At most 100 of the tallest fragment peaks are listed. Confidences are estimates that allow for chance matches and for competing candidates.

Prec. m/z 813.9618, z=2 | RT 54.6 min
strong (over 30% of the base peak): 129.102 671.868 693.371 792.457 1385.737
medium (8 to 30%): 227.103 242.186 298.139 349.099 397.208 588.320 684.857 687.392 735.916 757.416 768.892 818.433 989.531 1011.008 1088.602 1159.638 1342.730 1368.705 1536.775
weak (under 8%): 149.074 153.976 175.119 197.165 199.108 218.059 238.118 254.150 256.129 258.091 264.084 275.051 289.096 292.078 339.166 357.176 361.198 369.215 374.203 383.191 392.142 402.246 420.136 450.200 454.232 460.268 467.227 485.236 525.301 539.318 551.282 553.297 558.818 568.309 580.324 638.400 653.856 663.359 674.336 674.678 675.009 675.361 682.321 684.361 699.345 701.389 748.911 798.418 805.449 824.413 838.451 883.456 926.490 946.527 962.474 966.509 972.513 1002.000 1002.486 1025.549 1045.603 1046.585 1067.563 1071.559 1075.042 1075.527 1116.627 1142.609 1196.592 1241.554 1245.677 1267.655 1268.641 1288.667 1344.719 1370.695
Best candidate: IKPEAVK(+43.01)MVQVWR (very likely)
Modifications: carbamylation on K7
Monoisotopic mass: 1625.9076 Da
Order not shown by the fragments: P3-E4
Peak annotations:
y1	175.119
internal PE-CO	199.108
internal PE	227.103
b2	242.186
internal PEA	298.139
y2	361.198
internal PEAV	397.208
y3	460.268
b5	539.318
internal PEAVK(+43.01)	568.309
y9++	580.324
y4	588.320
y11-H2O++	684.361
y11-NH3++	684.857
y5	687.392
y11++	693.371
internal PEAVK(+43.01)M	699.345
y12-NH3++	748.911
y12++	757.416
b7-NH3	792.457
prec-NH3++	805.449
y6	818.433
y7-NH3	972.513
y7	989.531
y8	1088.602
y9-NH3	1142.609
y9	1159.638
y11-NH3	1368.705
y11	1385.737

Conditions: The origin of the sample is Homo sapiens. The sample: material: colon biopsy tissue; clinical group: severe ulcerative colitis; treatment: none (no infliximab history). Proteolysis: trypsin. Setup: Orbitrap Exploris 480, HCD.